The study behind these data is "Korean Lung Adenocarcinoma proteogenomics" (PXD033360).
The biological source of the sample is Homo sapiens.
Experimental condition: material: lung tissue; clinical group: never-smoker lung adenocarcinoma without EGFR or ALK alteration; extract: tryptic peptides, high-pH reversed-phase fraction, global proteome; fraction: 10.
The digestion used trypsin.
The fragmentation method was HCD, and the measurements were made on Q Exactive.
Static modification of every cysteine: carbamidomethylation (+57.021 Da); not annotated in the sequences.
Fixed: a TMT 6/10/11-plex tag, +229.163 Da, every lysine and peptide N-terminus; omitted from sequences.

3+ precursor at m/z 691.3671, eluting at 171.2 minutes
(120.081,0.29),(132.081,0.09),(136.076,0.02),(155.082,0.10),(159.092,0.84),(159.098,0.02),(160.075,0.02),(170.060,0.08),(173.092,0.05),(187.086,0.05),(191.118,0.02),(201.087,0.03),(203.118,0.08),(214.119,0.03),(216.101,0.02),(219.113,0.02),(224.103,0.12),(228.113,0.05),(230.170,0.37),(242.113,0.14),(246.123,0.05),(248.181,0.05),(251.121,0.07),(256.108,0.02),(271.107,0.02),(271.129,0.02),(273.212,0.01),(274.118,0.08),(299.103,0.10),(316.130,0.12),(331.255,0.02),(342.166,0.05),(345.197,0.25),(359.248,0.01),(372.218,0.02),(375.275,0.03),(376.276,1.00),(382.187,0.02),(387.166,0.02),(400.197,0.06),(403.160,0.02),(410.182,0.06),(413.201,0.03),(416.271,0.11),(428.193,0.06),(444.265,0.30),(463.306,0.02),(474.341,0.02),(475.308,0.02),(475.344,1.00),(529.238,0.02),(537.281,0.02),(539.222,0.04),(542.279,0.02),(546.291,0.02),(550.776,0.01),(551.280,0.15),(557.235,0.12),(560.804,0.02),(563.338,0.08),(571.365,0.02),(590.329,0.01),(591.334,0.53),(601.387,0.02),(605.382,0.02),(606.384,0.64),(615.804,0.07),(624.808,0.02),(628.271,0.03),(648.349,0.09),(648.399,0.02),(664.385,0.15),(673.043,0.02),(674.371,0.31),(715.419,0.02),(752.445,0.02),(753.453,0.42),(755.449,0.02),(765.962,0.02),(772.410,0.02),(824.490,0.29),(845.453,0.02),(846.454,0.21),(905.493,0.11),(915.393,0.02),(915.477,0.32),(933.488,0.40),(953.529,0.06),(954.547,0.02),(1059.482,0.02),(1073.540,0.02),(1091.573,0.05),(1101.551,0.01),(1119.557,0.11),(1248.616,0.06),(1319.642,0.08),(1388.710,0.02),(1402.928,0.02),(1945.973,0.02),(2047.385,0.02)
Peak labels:
120.08,immonium F
155.08,int. PG
159.09,immonium W
173.09,int. EA-CO
191.12,int. AF-CO
201.09,int. EA
219.11,int. AF
224.10,int. PGS-H2O
230.17,cleaved tag
242.11,int. PGS
246.12,int. SW-CO
256.11,int. SW-H2O
274.12,int. SW
316.13,int. WE
345.20,b1+
359.25,y1-NH3+
376.28,y1+
387.17,int. WEA
403.16,int. SWE
416.27,a2+
428.19,int. PGSW
444.27,b2+
475.34,y2+
557.24,int. PGSWE
563.34,a3+
591.33,b3+
606.38,y3+
628.27,int. PGSWEA
674.37,b4-H2O+
753.45,y4+
824.49,y5+
846.45,b6+
905.49,a7+
915.48,b7-H2O+
933.49,b7+
953.53,y6+
1091.57,a8+
1101.55,b8-H2O+
1119.56,b8+
1248.62,b9+
1319.64,b10+
Top candidate: DVFTPGSWEAFMVK
Confidence: 99%
PTMs: only the fixed ones
Molecular formula: C92[13C]8H148N18[15N]2O25S
Theoretical neutral mass: 2071.0854 Da
Share of listed intensity explained: 81%
Cleavages seen: 11 of 13
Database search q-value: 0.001
From protein: Tuftelin-interacting protein 11 (TFIP11, Q9UBB9)
Order not fixed by the main ion series: T4-G6